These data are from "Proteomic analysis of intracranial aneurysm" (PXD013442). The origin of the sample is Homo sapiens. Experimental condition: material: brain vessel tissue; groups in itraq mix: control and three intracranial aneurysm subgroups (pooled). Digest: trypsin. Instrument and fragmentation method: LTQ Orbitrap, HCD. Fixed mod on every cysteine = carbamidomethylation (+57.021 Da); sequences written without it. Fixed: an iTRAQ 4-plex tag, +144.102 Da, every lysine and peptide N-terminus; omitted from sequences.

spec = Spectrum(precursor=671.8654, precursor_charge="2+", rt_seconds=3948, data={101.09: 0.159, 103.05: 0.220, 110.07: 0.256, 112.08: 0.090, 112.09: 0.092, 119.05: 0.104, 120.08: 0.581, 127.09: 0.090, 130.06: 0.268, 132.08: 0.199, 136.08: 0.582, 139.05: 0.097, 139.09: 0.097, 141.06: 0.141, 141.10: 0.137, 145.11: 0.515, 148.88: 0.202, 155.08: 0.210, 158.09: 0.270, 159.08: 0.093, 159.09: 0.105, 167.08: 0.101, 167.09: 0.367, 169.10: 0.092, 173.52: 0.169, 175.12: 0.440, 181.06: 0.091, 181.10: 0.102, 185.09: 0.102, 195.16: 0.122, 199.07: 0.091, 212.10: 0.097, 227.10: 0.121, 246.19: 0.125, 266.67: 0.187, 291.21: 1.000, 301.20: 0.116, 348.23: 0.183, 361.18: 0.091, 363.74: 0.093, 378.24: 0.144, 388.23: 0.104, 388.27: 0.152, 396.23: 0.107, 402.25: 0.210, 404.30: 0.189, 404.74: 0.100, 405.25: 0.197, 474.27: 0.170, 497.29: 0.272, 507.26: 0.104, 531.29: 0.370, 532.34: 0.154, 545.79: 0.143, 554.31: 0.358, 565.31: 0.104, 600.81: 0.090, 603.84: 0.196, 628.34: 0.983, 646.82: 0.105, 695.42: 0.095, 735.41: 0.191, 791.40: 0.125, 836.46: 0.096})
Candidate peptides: {"SFQTGLFTAAR": "90%"}
Modified residues: only the fixed ones
Calculated mass: 1341.7163 Da
Explained intensity: 18%
Cleavages seen: 4 of 10
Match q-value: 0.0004
Observed mass: 1341.716 Da
Stretches of unproven order: S1-Q3, G5-L6, F7-A10
Matched peaks: 112.09 -> imm(R-NH3), 120.08 -> imm(F), 145.11 -> tag ion, 158.09 -> y1-NH3, 175.12 -> y1, 507.26 -> b3, 565.31 -> y5, 735.41 -> y7, 836.46 -> y8